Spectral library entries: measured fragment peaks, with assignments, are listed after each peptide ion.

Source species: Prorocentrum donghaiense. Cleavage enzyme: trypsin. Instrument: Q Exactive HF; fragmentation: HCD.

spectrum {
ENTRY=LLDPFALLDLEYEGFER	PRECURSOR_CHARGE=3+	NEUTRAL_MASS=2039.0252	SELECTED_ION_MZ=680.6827
mz  Abundance  Ion
101.071  9
102.055  33  immonium E
110.071  3
119.049  4
120.081  77  immonium F
129.102  15
130.086  7
136.075  100  immonium Y
136.087  4
147.113  15
157.134  6  int(AL-28)
158.092  4  y1-17
159.076  3  int(EG-28)
159.090  3
173.128  19
175.119  48  y1
177.102  3
183.112  4
185.091  3  int(DP-28)
185.128  12  int(AL)
185.163  3
187.070  4  int(EG)
187.107  9
197.128  3
199.180  49  a2
200.138  4
201.087  3
201.123  40  int(LD-28)
213.086  7  int(DP)
215.139  16  int(LE-28)
217.133  18  int(PF-28)
218.149  8
227.175  25  b2
228.134  8
229.118  32  int(LD)
243.134  23  int(LE)
245.076  9
245.128  28  int(PF)
247.107  9
249.123  12  int(FE-28)
265.117  17  int(EY-28)
269.124  9
272.159  11
275.103  4  int(EY-18)
277.118  15  int(FE)
286.148  3  y2-18
287.135  8  y2-17
293.111  10  int(EY)
298.212  4  int(ALL)
300.156  3
304.160  11  y2
304.365  10
316.122  4
316.165  51  int(PFA)
326.169  3  int(LDP)
334.138  7  int(EGF)
342.202  29  b3
350.133  3  int(YEG)
358.159  8  int(DLE)
360.153  12  int(DPF)
365.218  4
392.143  26
401.253  12
413.238  7  int(ALLD)
416.187  3
429.249  30  int(PFAL)
431.190  17  int(DPFA)
434.201  3  y3-17
451.229  10  y3
491.222  4  y4-17
494.270  3
508.251  92  y4
514.336  7
524.277  4
542.338  14
544.275  23
619.278  9  y5-18
620.270  8  y5-17
637.291  46  y5
655.411  7
657.359  62  b6
662.317  8
692.352  3
770.448  28  b7
771.437  12
772.406  3
793.393  7
800.354  81  y6
806.359  12
862.444  4
870.507  19
883.527  4  b8
911.391  8  y7-18
929.396  46  y7
954.464  4
998.548  9  b9
1042.484  19  y8
1134.579  4
1157.508  24  y9
1270.585  9  y10
}
Match probability: 99%

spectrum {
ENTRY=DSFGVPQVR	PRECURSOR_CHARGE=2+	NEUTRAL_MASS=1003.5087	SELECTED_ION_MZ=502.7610
mz  Abundance  Ion
101.070  4  immonium Q
119.862  4
120.081  98  immonium F
129.101  15
130.048  5
141.879  4
158.092  6  y1-17
159.076  6
159.112  5
175.071  20  a2
175.119  31  y1
187.070  6
203.066  6  b2
203.102  51
205.096  9  int(FG)
219.746  6
226.119  7  int(PQ)
290.112  4
304.127  7
304.367  7
332.124  9  b3-18
407.155  6  b4
409.217  5
431.719  5
482.269  8  y4-17
499.298  100  y4
508.289  8
598.369  5  y5
632.374  5
633.371  8
655.386  47  y6
703.397  5
704.408  33
802.460  7  y7
970.135  5
}
Match probability: 99%

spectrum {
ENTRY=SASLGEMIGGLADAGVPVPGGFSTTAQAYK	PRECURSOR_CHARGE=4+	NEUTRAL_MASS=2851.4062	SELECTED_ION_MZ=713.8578
mz  Abundance  Ion
101.071  10  immonium Q
104.053  6  immonium M
115.087  5
116.070  3
120.081  55  immonium F
127.086  10  int(PG-28)
129.102  32  y1-18
130.086  11  y1-17
131.082  20  a2
136.075  29  immonium Y
143.117  12  int(LG-28)
147.112  24  y1
155.081  29  int(PG)
157.097  5  int(GV)
159.076  28  b2
159.090  6
169.096  4
169.133  100  int(VP-28)
171.113  6  int(LG)
173.127  5  int(SL-28)
175.119  4
183.112  5  int(SL-18)
183.149  12
186.087  3
187.070  16  int(GE)
197.128  49  int(VP)
200.139  3
201.123  10  int(SL)
211.144  6
212.102  41  int(PGG)
217.135  5
228.097  21  b3-18
228.133  11  int(IGG)
233.092  3
244.092  20  int(DAG)
245.128  5
246.107  11  b3
254.149  9  int(GVP)
255.777  3
258.107  4  int(ADA)
285.124  4
299.172  5  int(GGLA)
304.366  5
310.174  14  y2
313.185  4
315.127  4  int(ADAG)
315.165  4
325.185  4  int(AGVP)
331.175  26
341.181  9  y6^2
343.159  11  int(DAGV)
353.179  3
357.177  4  int(GLAD)
359.168  18  int(PGGF)
369.174  3
381.212  13  y3
383.191  3  y7-17^2
386.202  4
396.185  4
414.196  15
418.213  3
430.226  23
440.210  3
446.200  11  int(PGGFS)
485.231  3
509.269  11  y4
527.242  6  b6-18
545.257  5  b6
547.251  3  int(PGGFST)
580.304  19  y5
613.307  5
614.302  36  y12^2
658.296  6  b7-18
676.294  6  b7
681.351  22  y6
701.337  4
771.373  4  b8-18
782.406  18  y7
789.382  3  b8
829.428  4
847.386  4
867.408  4
869.433  23  y8
886.412  3
903.427  6  b10
996.486  3
1016.496  11  b11
1017.512  6
1018.471  3
1073.518  11  y10
1130.545  23  y11
1202.574  4  b13
1209.592  4  y12-18
1227.600  54  y12
1230.602  5
1330.632  4  b15
1423.697  10  y14
1424.711  10  y14 M+1
1880.681  3
2782.991  3
}
Match probability: 99%

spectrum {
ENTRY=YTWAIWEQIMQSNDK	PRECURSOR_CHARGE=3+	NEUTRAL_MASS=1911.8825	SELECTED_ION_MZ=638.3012
mz  Abundance  Ion
101.071  38  immonium Q
102.055  16  immonium E
104.053  24  immonium M
120.081  15
129.066  8
129.102  9  y1-18
130.064  30
132.080  6
136.075  56  immonium Y
141.102  5
147.112  14  y1
159.091  100  immonium W
165.054  7
170.059  9
171.113  8
175.118  5
182.081  42
187.086  10
192.101  24
197.127  5
213.157  4
216.100  7
217.136  7
230.126  4  int(WA-28)
237.123  16  a2
240.096  4
253.117  14
258.123  10  int(WA)
260.105  9  int(MQ)
262.139  8  y2
265.118  8  b2
274.186  4
288.134  9  int(TW)
299.102  5
304.377  18
316.129  15  int(WE)
359.165  17
361.118  4
376.176  4  y3
392.209  4
433.185  17  b3-18
444.186  5  int(WEQ)
451.194  5  b3
463.212  35  y4
494.235  5  a4
504.219  8  b4-18
522.232  20  b4
573.252  7
574.248  20  y5-17
582.304  7
591.269  22  y5
617.305  7  b5-18
648.673  5
682.371  4
722.309  45  y6
809.419  9
835.392  23  y7
845.765  4
922.526  5
923.512  15
946.437  7
963.445  6  y8
1031.364  4
1092.502  5
1380.900  5
}
Match probability: 99%